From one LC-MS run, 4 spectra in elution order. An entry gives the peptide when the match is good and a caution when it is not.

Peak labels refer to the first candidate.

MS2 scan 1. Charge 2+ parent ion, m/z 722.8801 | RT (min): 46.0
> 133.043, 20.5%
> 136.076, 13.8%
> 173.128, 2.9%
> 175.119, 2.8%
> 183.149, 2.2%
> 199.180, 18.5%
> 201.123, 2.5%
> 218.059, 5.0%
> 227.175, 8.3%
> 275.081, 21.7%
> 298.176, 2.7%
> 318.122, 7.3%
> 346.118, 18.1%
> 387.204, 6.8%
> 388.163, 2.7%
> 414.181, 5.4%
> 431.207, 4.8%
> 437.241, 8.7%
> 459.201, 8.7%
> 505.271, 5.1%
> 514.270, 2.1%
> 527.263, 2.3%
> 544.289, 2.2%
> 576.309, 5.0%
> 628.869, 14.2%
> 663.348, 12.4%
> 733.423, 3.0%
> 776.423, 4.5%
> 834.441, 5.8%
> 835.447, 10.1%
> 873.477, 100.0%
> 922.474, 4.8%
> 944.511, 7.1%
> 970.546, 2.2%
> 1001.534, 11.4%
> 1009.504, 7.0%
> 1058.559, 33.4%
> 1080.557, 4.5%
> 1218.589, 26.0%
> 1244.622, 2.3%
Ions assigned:
175.119 → y1
505.271 → y4
576.309 → y5
663.348 → y6
776.423 → y7
873.477 → y8
437.241 → y8^2
944.511 → y9
1001.534 → y10
1058.559 → y11
1218.589 → y12
227.175 → b2
387.204 → b3
922.474 → b10-H2O
199.180 → a2
173.128 → int. LS-CO
201.123 → int. LS
218.059 → int. C[Carbamidomethyl]G
275.081 → int. C[Carbamidomethyl]GG
298.176 → int. PLS
346.118 → int. C[Carbamidomethyl]GGA
388.163 → int. LC[Carbamidomethyl]GG
133.043 → immonium C(cam)
Ranking:
- LLC[Carbamidomethyl]GGAPLSATTQR	confident, 99%
Chemical formula: C60H105N19O20S
Precursor error: -3.3 ppm

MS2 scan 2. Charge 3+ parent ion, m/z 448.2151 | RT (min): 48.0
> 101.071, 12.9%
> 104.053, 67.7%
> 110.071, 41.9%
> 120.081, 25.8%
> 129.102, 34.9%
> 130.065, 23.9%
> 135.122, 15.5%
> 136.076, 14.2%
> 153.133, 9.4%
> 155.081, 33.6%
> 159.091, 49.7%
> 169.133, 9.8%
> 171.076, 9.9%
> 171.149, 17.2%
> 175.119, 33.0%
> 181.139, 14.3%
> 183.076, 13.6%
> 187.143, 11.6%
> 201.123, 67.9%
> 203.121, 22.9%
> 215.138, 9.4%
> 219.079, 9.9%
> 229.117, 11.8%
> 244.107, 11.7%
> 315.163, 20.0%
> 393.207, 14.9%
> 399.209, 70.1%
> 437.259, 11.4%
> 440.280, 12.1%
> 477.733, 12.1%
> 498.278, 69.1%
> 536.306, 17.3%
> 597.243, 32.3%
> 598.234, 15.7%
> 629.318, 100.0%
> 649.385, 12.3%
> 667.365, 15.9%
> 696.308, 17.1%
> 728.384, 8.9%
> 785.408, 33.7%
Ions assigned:
175.119 → y1
399.209 → y3
498.278 → y4
629.318 → y5
315.163 → y5^2
728.384 → y6
785.408 → y7
393.207 → y7^2
477.733 → y8-NH3^2
183.076 → b2-NH3
597.243 → b6-H2O
696.308 → b7-H2O
101.071 → a1
244.107 → int. GW
104.053 → immonium M
110.071 → immonium H
159.091 → immonium W
Ranking:
- QAN[Deamidated]GWGVMVSHR	probable, 85%
- Q[Deamidated]ANGWGVMVSHR	unlikely, 10%
The site of the modification is ambiguous.
Chemical formula: C57H87N19O17S
Precursor error: -1.0 ppm

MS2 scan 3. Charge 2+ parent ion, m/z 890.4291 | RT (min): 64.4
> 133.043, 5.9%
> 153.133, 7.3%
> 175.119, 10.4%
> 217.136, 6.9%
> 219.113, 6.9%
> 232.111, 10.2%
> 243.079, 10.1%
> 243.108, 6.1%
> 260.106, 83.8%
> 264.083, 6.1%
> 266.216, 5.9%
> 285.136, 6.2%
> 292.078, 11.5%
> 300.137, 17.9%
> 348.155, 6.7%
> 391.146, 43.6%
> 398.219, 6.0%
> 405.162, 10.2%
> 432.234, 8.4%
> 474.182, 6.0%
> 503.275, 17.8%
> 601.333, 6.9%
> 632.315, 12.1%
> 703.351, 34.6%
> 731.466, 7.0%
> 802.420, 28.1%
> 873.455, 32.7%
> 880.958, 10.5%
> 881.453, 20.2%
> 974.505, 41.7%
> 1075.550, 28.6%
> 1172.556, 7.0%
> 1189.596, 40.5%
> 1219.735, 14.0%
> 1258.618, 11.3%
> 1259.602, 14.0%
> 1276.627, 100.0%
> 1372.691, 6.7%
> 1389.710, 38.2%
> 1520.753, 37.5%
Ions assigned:
175.119 → y1
432.234 → y3
503.275 → y4
632.315 → y5
703.351 → y6
802.420 → y7
873.455 → y8
974.505 → y9
1075.550 → y10
1189.596 → y11
1276.627 → y12
1389.710 → y13
1520.753 → y14
260.106 → b2
391.146 → b3
1258.618 → y12-H2O
1259.602 → y12-NH3
1372.691 → y13-NH3
232.111 → a2
264.083 → int. C[Carbamidomethyl]M-CO
292.078 → int. C[Carbamidomethyl]M
405.162 → int. C[Carbamidomethyl]ML
133.043 → immonium C(cam)
Ranking:
- VC[Carbamidomethyl]MLSNTTAVAEAWAR	confident, 99%
Chemical formula: C75H122N22O24S2
Precursor error: -0.4 ppm

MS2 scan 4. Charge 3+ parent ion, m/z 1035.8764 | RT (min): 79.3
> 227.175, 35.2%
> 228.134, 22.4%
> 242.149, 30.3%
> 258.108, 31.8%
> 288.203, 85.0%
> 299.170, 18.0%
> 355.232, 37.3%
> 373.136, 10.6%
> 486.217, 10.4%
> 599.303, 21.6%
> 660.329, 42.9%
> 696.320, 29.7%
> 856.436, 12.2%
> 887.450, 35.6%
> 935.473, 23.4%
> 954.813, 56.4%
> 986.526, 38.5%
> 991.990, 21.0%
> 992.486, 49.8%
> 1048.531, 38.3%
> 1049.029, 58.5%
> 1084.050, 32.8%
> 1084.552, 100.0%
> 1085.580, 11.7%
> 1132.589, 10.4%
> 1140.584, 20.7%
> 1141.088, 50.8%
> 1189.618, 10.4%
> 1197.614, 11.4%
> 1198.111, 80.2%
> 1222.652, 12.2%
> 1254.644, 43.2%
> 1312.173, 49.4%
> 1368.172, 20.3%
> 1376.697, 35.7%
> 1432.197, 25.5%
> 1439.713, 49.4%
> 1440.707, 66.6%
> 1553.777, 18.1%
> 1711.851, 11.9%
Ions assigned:
288.203 → y2
660.329 → y6
887.450 → y8
986.526 → y9
1085.580 → y10
1222.652 → y11
1439.713 → y13
991.990 → y19^2
1048.531 → y20^2
1084.050 → y21^2
1140.584 → y22^2
1197.614 → y23^2
227.175 → b2
355.232 → b3
599.303 → b5
242.149 → int. AIG
258.108 → int. GAE
299.170 → int. NLA
373.136 → int. QEN[Deamidated]
486.217 → int. IQEN[Deamidated]
1049.029 → y20^2 isotope
1141.088 → y22^2 isotope
1440.707 → y13 isotope
Ranking:
- IIQEN[Deamidated]LNLALNSASAIGC[Carbamidomethyl]HVVNIGAEDLR	possible, 50%
- IIQENLN[Deamidated]LALNSASAIGC[Carbamidomethyl]HVVNIGAEDLR	unlikely, 35%
- IIQENLNLALNSASAIGC[Carbamidomethyl]HVVNIGAEDLR selected as M+1	unlikely, 5%

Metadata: The sample is from Homo sapiens. Dynamic SILAC proteomics measured protein degradation rates in quiescent human primary fibroblasts that were wild type, ATG5 knockout or ATG7 knockout. Cells were labeled with heavy arginine and lysine for 0 to 6 days to compare basal autophagic flux between genotypes. Sample conditions: strain: HCA2-hTert; material: primary fibroblasts; genotype: ATG7 knockout; treatment: heavy SILAC labeling (13C6 Arg, 13C6 Lys); time: 2 days of labeling; medium: SILAC MEM with 15% dialyzed FBS; setting: confluent quiescent culture. Method used for fragmentation: HCD.